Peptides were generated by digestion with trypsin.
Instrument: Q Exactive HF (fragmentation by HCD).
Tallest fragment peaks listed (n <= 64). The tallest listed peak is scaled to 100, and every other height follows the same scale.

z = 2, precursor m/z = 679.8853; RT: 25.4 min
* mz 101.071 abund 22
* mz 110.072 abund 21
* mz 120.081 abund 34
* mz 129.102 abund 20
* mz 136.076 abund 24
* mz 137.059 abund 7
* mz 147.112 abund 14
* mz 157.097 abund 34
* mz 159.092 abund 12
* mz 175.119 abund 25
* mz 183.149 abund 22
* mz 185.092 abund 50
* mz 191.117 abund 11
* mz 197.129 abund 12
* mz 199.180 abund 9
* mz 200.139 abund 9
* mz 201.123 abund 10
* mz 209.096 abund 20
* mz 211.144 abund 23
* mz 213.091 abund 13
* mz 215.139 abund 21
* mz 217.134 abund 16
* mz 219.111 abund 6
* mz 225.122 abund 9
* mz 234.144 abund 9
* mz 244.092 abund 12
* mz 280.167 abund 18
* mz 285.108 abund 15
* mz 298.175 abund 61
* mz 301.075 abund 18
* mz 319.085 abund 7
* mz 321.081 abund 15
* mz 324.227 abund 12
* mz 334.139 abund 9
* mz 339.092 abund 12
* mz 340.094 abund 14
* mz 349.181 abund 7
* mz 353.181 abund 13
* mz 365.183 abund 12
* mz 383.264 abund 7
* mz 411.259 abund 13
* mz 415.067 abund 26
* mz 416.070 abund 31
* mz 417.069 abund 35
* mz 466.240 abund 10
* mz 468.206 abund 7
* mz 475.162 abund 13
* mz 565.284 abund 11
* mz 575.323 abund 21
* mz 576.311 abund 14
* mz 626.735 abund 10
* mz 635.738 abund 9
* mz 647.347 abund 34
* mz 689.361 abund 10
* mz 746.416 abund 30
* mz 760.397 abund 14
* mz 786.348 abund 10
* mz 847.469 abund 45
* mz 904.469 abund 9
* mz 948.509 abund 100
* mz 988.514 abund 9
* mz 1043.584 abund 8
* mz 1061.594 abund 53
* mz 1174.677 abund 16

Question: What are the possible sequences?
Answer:
1) SPLLTTVAQVSSR (firm, 99%)

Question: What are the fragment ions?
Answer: imm(Q) 101.071 | a_2 157.097 | y_1 175.119 | PL-CO internal 183.149 | b_2 185.092 | LT-H2O internal 197.129 | TV internal 201.123 | PL internal 211.144 | LT internal 215.139 | b_3-H2O 280.167 | b_3 298.175 | PLL internal 324.227 | y_3 349.181 | a_4 383.264 | b_4 411.259 | y_9-NH3++ 466.240 | y_5 576.311 | y_6 647.347 | y_7 746.416 | y_8 847.469 | y_9 948.509 | y_10-H2O 1043.584 | y_10 1061.594 | y_11 1174.677

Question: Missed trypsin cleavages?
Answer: The peptide contains none.

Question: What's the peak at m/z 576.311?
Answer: The ion at m/z 576.311 is y_5, corresponding to the last 5 residues (QVSSR), charge 1+.

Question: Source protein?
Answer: Very-long-chain (3R)-3-hydroxyacyl-CoA dehydratase PHS1 (PHS1, P40857), residues 71 to 83.